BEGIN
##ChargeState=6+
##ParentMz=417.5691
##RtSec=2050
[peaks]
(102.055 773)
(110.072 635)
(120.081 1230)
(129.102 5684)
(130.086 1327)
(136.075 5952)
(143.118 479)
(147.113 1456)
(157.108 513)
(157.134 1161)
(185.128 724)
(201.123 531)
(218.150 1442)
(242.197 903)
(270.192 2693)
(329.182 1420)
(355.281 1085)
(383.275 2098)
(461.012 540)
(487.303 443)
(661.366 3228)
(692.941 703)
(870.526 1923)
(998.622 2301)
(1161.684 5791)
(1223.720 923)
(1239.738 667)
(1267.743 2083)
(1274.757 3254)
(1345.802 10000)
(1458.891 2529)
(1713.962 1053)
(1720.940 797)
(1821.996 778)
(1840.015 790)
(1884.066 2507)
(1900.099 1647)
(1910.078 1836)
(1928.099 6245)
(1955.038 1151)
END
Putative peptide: RLIYDTKGRFAVHRITPEEAK (0.90)
Molecular formula: C112H182N34O31
Calculated monoisotopic mass: 2499.3710 Da
Intensity explained: 54%
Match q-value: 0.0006
Measured neutral mass: 2499.371 Da
Assignments: y1 147.11; y2 218.15; y16 1840.02; y17 1955.04; b2 270.19; b3 383.28; b5 661.37; b14 1713.96; b16 1928.10; y1-H2O 129.10; y1-NH3 130.09; y2-NH3 201.12; y3-H2O 329.18; y16-H2O 1822.00; b16-H2O 1910.08; a2 242.20; a3 355.28; a16 1900.10; Imm-E 102.06; Imm-H 110.07; Imm-F 120.08; Imm-Y 136.08

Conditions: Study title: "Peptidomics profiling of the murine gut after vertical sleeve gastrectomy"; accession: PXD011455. The sample under study is from Mus musculus. Recorded for this sample: extract: 80% acetonitrile supernatant, HLB solid phase extraction, reduced and alkylated peptides. The spectra come from peptides that were not subjected to protease digestion. Mass spectrometer used: Q Exactive.